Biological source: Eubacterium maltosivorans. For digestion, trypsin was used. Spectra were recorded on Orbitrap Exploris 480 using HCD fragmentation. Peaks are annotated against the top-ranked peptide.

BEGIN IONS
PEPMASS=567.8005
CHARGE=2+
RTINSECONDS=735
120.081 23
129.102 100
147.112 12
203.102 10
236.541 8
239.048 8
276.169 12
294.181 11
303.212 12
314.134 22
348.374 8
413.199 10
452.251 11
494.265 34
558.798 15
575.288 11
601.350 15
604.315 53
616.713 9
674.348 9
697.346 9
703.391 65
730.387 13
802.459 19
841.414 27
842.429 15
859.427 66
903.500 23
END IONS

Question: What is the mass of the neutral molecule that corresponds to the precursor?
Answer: Using (m/z − 1.00728) × 2, the mass is 1133.586 Da.

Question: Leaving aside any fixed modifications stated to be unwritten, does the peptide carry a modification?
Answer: Modifications to report: none.

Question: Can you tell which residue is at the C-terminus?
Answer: Lysine [K].

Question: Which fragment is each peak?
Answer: 147.112 (y1); 294.181 (y2); 601.350 (y5); 730.387 (y6); 859.427 (y7); 494.265 (y8 2+); 276.169 (b2); 841.414 (b7); 129.102 (y1-H2O); 558.798 (p-H2O 2+); 120.081 (F immonium)

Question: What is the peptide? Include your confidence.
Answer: FKEEGIHFK
P(correct): 99%
Lower-ranked matches: none in contention
Likely interfering peptide: ETTVVWDRK/2 at m/z 567.30, with 303.212 (y2); 604.315 (y4); 703.391 (y5); 802.459 (y6); 903.500 (y7)